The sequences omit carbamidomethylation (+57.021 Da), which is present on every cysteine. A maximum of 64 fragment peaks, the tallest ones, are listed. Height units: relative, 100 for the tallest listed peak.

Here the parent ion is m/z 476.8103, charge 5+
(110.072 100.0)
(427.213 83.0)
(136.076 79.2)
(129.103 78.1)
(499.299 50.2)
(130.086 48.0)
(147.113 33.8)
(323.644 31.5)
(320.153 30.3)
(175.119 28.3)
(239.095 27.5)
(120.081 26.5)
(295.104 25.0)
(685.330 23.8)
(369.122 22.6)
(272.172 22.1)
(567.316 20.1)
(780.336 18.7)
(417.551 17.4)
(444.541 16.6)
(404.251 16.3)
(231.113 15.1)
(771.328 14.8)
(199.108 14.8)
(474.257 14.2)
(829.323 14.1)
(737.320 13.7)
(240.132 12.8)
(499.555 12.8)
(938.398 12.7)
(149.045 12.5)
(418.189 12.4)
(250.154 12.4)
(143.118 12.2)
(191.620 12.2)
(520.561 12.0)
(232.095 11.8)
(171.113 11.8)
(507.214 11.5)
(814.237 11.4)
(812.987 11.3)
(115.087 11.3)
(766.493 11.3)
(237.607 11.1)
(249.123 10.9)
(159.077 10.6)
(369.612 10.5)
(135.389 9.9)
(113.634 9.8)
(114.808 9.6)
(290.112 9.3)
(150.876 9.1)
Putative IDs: unidentified

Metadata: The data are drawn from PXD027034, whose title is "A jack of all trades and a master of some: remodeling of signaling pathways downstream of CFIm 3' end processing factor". organism=Homo sapiens. Sample details: material: cultured cells (cell line). Measurements were performed with Q Exactive HF as the instrument.